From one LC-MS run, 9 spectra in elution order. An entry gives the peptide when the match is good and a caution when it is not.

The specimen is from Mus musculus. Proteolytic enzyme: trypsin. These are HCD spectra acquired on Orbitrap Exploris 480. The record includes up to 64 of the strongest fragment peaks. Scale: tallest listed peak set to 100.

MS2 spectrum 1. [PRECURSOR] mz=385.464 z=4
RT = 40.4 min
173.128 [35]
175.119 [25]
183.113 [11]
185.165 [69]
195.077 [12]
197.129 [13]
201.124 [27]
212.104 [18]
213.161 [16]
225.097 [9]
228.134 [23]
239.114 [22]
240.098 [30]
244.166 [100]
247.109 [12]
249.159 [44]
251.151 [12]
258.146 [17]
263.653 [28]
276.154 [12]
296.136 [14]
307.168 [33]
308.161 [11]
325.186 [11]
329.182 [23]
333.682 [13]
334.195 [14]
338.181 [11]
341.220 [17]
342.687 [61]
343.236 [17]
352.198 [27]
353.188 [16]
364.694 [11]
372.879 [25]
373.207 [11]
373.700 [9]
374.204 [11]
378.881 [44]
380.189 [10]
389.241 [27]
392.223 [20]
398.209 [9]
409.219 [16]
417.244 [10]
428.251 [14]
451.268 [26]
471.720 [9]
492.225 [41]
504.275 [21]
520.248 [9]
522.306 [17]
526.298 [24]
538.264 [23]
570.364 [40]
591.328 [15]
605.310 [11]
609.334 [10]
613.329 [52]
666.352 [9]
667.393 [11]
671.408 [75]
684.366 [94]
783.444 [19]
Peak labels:
| m/z | ion |
|---|---|
| 183.11 | y3++ |
| 613.33 | y5 |
| 307.17 | y5++ |
| 684.37 | y6 |
| 342.69 | y6++ |
| 783.44 | y7 |
| 392.22 | y7++ |
| 201.12 | b2 |
| 249.16 | b5++ |
| 666.35 | y6-H2O |
| 333.68 | y6-H2O++ |
| 609.33 | b6-NH3 |
| 173.13 | a2 |
| 329.18 | int KAE |
Call: LSPKAEEVATFFAK selected as M+1
Est. probability: 25%

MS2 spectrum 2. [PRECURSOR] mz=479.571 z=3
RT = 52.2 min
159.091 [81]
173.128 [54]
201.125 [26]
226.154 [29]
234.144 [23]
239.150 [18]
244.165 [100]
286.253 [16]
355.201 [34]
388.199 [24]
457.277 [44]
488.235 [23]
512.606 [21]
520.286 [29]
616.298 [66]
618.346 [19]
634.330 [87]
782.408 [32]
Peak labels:
| m/z | ion |
|---|---|
| 244.17 | y2 |
| 488.24 | y4 |
| 616.30 | y6 |
| 520.29 | b4 |
| 634.33 | b5 |
| 226.15 | y2-H2O |
| 355.20 | y3-H2O |
| 239.15 | b2-NH3 |
| 159.09 | immonium W |
Call: VRYTNWGADEPK selected as M+1
Est. probability: 90%
Share of listed intensity explained: 64%; Source protein: Macrophage mannose receptor 1 (Mrc1, Q61830); Location: 1173-1184

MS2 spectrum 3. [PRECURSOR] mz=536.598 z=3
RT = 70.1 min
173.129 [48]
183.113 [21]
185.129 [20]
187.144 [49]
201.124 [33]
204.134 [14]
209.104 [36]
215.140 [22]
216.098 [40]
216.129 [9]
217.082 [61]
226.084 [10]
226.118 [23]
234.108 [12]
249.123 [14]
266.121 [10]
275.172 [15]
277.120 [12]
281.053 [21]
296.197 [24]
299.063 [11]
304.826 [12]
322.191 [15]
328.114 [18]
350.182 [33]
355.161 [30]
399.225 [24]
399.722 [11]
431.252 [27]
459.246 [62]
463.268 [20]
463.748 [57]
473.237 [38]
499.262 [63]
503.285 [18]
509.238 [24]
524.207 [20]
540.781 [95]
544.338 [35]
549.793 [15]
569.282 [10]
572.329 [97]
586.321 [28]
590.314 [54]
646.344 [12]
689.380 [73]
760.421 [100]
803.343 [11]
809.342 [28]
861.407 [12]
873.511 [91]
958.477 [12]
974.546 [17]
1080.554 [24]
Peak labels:
| m/z | ion |
|---|---|
| 234.11 | y2 |
| 209.10 | b2 |
| 322.19 | b3 |
| 459.25 | b4 |
| 572.33 | b5 |
| 399.23 | b7++ |
| 463.75 | b8++ |
| 499.26 | b9++ |
| 549.79 | b10++ |
| 216.10 | y2-H2O |
| 217.08 | y2-NH3 |
| 1080.55 | b10-H2O |
| 540.78 | b10-H2O++ |
| 431.25 | a4 |
| 544.34 | a5 |
| 355.16 | int PQE |
Call: HALHIPQEATFENT
Est. probability: 99%
Share of listed intensity explained: 41%; Source protein: Macrophage mannose receptor 1 (Mrc1, Q61830); Location: 1414-1427

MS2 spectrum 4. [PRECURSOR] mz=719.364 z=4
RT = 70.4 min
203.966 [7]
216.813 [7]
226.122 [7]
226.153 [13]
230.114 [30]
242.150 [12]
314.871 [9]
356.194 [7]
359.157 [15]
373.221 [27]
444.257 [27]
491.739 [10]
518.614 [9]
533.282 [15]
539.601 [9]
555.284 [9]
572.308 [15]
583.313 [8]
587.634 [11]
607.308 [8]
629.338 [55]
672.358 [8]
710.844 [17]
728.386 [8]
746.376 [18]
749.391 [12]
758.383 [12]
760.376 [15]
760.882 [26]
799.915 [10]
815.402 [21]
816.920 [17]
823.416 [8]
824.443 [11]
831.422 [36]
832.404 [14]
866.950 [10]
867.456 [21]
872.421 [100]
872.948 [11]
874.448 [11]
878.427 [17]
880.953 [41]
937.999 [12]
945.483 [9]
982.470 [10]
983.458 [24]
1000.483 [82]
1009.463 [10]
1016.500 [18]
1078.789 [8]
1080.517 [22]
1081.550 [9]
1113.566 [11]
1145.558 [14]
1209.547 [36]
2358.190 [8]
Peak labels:
| m/z | ion |
|---|---|
| 373.22 | y3 |
| 444.26 | y4 |
| 572.31 | y5 |
| 629.34 | y6 |
| 758.38 | y7 |
| 815.40 | y8 |
| 872.42 | y9 |
| 1000.48 | y10 |
| 1113.57 | y11 |
| 242.15 | b3 |
| 824.44 | b8 |
| 672.36 | b12++ |
| 831.42 | b15++ |
| 880.95 | b16++ |
| 587.63 | b16+++ |
| 356.19 | y3-NH3 |
| 555.28 | y5-NH3 |
| 982.47 | y10-H2O |
| 983.46 | y10-NH3 |
| 491.74 | y10-H2O++ |
| 1016.50 | y19-H2O++ |
| 226.15 | int PK |
| 583.31 | int PKEEV |
Call: AGIPKEEVKEVYM[Oxidation]GNVIQGGEGQAPTR selected as M+1
Est. probability: 90%
Share of listed intensity explained: 55%; Source protein: Acetyl-CoA acetyltransferase, mitochondrial (Acat1, Q8QZT1); Location: 76-102

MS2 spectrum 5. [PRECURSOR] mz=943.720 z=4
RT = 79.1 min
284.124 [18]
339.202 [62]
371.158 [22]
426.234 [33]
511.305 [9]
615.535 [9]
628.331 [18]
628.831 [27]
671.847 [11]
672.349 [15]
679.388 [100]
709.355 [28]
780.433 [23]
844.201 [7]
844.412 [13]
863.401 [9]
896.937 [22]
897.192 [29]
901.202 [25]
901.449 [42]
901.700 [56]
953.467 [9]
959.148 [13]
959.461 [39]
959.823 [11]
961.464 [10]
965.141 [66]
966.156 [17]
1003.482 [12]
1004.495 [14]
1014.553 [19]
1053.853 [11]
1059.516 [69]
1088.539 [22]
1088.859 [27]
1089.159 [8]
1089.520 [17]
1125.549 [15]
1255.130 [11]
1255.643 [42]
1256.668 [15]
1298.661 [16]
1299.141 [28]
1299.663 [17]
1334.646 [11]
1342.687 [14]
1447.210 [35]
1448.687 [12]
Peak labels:
| m/z | ion |
|---|---|
| 511.31 | y5 |
| 679.39 | y7 |
| 780.43 | y8 |
| 1014.55 | y10 |
| 1255.64 | y13 |
| 628.33 | y13++ |
| 1342.69 | y14 |
| 671.85 | y14++ |
| 1004.50 | y20++ |
| 1125.55 | y22++ |
| 1255.13 | y25++ |
| 1298.66 | y26++ |
| 1447.21 | y29++ |
| 965.14 | y29+++ |
| 1003.48 | y30+++ |
| 1088.54 | y33+++ |
| 1059.52 | b21++ |
| 1299.14 | b26-NH3++ |
| 284.12 | int PAD |
| 339.20 | int PIQ |
| 371.16 | int SPAD |
| 426.23 | int PIQS |
| 628.83 | y13++ M+1 |
| 672.35 | y14++ M+1 |
Call: AVPIQSPADPEASGTTELSHEQALSPGSPHTPAPPAAR
Est. probability: 90%
Share of listed intensity explained: 61%; Source protein: Serine beta-lactamase-like protein LACTB, mitochondrial (Lactb, Q9EP89); Location: 63-100

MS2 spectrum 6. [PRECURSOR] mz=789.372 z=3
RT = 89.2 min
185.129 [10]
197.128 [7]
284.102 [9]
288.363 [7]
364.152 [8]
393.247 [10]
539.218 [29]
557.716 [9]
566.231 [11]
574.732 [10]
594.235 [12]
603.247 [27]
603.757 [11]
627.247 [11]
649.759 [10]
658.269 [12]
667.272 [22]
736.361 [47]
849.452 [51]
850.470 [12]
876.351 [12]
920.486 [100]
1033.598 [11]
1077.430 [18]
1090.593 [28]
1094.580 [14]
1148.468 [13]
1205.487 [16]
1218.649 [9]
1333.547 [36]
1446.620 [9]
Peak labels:
| m/z | ion |
|---|---|
| 393.25 | y3 |
| 197.13 | y3++ |
| 736.36 | y6 |
| 849.45 | y7 |
| 920.49 | y8 |
| 1090.59 | y10 |
| 1218.65 | y12 |
| 627.25 | b6 |
| 1077.43 | b10 |
| 539.22 | b10++ |
| 1148.47 | b11 |
| 574.73 | b11++ |
| 1205.49 | b12 |
| 603.25 | b12++ |
| 1333.55 | b14 |
| 667.27 | b14++ |
| 1446.62 | b15 |
| 566.23 | b11-NH3++ |
| 594.24 | b12-H2O++ |
| 658.27 | b14-H2O++ |
| 185.13 | int IA |
| 364.15 | int TFD |
Call: NSNSHSSTFDAGAGIALNDNFVK
Est. probability: 90%
Share of listed intensity explained: 84%

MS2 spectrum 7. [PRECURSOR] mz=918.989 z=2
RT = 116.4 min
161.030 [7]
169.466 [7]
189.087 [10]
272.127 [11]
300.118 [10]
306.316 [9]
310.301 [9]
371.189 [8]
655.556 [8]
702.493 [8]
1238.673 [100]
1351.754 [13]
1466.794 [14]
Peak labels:
| m/z | ion |
|---|---|
| 1238.67 | y11 |
| 1351.75 | y12 |
| 1466.79 | y13 |
| 272.13 | b3 |
| 371.19 | b4 |
Call: AAEVDLPTEELQGLVPR
Est. probability: 90%
Share of listed intensity explained: 68%; Source protein: Coagulation factor XIII A chain (F13a1, Q8BH61); Location: 22-38

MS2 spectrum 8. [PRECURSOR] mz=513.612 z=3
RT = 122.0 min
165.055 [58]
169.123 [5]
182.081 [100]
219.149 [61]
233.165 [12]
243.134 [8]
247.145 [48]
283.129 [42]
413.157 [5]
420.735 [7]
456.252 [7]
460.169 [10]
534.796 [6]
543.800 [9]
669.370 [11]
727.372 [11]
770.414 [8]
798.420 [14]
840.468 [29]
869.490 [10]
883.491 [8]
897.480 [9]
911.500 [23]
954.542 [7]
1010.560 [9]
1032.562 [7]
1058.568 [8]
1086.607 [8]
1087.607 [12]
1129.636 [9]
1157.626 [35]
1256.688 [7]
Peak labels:
| m/z | ion |
|---|---|
| 182.08 | y1 |
| 283.13 | y2 |
| 247.15 | b2 |
| 1086.61 | b9 |
| 543.80 | b9++ |
| 1157.63 | b10 |
| 1256.69 | b11 |
| 1032.56 | y9-H2O |
| 954.54 | b8-NH3 |
| 534.80 | b9-H2O++ |
| 219.15 | a2 |
| 1129.64 | a10 |
| 243.13 | int LE |
Call: VFLENVIRDAVTY
Est. probability: 75%

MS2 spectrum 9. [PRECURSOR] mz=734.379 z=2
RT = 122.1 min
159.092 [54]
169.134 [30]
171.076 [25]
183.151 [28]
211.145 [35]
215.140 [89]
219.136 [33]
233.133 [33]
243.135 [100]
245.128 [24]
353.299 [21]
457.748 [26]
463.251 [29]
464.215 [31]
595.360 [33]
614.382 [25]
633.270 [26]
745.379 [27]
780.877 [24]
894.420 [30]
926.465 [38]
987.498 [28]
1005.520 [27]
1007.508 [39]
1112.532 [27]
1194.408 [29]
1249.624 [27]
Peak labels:
| m/z | ion |
|---|---|
| 219.14 | y2 |
| 463.25 | y4 |
| 926.47 | y8 |
| 1112.53 | y9 |
| 243.14 | b2 |
| 1005.52 | b8 |
| 1249.62 | b10 |
| 987.50 | b8-H2O |
| 215.14 | a2 |
| 245.13 | int PF |
| 464.22 | int GYKD |
| 159.09 | immonium W |
Call: ELLWGYKDPFLS
Est. probability: 90%
Share of listed intensity explained: 54%; Source protein: Platelet glycoprotein 4 (Cd36, Q08857); Location: 177-188